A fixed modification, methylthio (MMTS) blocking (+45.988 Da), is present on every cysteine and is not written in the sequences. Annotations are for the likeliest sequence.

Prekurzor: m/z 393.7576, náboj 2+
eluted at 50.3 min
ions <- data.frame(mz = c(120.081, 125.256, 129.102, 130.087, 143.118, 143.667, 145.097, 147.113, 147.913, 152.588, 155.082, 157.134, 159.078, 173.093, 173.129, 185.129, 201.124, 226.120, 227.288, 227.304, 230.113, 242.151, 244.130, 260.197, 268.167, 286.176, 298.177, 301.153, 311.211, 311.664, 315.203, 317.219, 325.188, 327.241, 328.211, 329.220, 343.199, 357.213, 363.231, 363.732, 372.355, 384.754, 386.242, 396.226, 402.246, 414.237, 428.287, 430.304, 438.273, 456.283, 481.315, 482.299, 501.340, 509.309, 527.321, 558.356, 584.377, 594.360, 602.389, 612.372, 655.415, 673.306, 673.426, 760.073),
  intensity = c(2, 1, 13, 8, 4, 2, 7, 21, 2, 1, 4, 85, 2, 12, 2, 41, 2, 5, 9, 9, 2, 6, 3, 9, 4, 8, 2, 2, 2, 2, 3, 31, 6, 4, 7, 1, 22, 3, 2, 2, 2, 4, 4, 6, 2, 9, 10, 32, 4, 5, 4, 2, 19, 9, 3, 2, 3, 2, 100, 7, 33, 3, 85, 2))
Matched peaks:
602.389: y6
673.426: y7
157.134: a2
185.129: b2
655.415: y7-18
430.304: y4
317.219: y3
343.199: int(TALG)
147.113: y1
501.340: y5
129.102: y1-18
173.093: int(AT)
260.197: y2
509.309: b6-18
286.176: b3
130.087: y1-17
145.097: int(AT-28)
328.211: y7-18(2+)
242.151: int(ALG)
226.120: int(ATA-18)
268.167: b3-18
155.082: int(AT-18)
384.754: precursor-18(2+)
527.321: b6
584.377: y6-18
357.213: b4
244.130: int(ATA)
329.220: a4
Candidates:
- LATALGIK - 99%
Molecular formula: C36H67N9O10 | Theoretical neutral mass: 785.5011 Da | Precursor mass error: -0.6 ppm | Intensity explained: 83% | Backbone bonds with an ion: 7 of 7 | Precursor neutral mass: 785.501 Da | Order not shown by the fragments: none

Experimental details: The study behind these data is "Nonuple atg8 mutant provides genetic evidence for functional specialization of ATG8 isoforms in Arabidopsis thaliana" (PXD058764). Sample source (organism): Arabidopsis thaliana. Sample details: strain: Col-0; material: seedlings, 7-day-old; extract: streptavidin pull-down of biotinylated proteins, on-bead trypsin digest. The protease here was trypsin. Instrument: Orbitrap Exploris 480, HCD.